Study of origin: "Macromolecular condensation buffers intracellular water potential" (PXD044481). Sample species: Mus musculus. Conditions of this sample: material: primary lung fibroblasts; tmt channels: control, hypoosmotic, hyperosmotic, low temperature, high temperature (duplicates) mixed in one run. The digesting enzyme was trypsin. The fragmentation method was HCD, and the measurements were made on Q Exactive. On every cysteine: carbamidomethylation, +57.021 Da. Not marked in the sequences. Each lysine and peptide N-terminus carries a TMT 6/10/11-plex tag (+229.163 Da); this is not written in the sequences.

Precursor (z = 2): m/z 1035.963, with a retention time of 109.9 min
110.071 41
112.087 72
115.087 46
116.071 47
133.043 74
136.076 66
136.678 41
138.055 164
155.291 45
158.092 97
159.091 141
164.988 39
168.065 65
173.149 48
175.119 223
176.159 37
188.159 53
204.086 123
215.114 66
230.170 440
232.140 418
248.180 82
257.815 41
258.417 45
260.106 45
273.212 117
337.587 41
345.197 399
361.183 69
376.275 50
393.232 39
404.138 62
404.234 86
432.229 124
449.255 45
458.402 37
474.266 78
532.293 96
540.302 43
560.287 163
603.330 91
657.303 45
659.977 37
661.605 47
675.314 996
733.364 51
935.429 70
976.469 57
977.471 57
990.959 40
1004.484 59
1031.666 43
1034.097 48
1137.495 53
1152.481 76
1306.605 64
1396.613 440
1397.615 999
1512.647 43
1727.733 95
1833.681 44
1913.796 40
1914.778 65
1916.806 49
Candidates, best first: {"DSQDPYCGWCVIEGR": "99%"}
Modified residues: only the fixed ones; Calculated mass: 2069.9138 Da; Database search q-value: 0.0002; Residues the ladder does not order: P5-Y6, C10-V11
Ion assignments:
675.314: b4
230.170: cleaved tag
1396.613: y11
232.140: y2
345.197: b1
175.119: y1
560.287: b3
159.091: Imm-W
432.229: b2
158.092: y1-NH3
532.293: a3
404.234: a2
474.266: y4
1152.481: b8
133.043: Imm-C(cam)
112.087: Imm-R-NH3
935.429: b6
361.183: y3
215.114: y2-NH3
136.076: Imm-Y
404.138: CGW internal
977.471: y8 iso1
976.469: y8
733.364: y6
657.303: b4-H2O
260.106: CV internal